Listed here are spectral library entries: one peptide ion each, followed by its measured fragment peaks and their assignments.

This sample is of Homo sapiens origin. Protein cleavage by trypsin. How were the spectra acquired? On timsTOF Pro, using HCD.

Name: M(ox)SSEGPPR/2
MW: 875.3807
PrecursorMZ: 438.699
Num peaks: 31
127.087 67
129.103 56
130.087 12
159.113 100
170.412 13
175.120 52 y(1)
187.108 25
203.104 16
207.081 27 a(2)
227.433 74
235.076 27 b(2)
272.173 15 y(2)
288.155 13
356.178 16 y(7)-H2O++
369.224 21 y(3)
402.250 18
426.247 73 y(4)
461.250 51
530.312 18
555.288 18 y(5)
590.296 26
617.337 45
618.349 19
642.325 51 y(6)
691.335 60
704.376 37
705.370 16
711.353 15 y(7)-H2O
729.359 28 y(7)
739.340 24
776.372 15
Est. probability: 99%

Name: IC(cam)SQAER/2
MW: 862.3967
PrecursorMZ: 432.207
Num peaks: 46
110.072 13
112.088 8 immonium R-NH3
127.087 22
129.103 31
130.087 10
131.082 15
131.118 32
147.115 13
157.134 11
159.077 16
170.208 11
170.496 9
175.119 57 y(1)
194.281 8
197.128 41
215.138 43
222.124 11
225.125 14
227.432 59
232.142 8
246.129 8 a(2)
262.117 12
272.173 13
274.124 14 b(2)
303.178 11
339.169 22
360.200 36
374.176 20
375.199 10 y(3)
382.691 17
391.204 9
413.202 8
423.216 14
443.239 17
487.272 11
503.260 11 y(4)
507.236 10
540.250 8
557.283 46
558.272 8
590.290 80 y(5)
604.260 14
621.281 23
704.375 10
733.298 11 y(6)-NH3
750.320 100 y(6)
Est. probability: 95%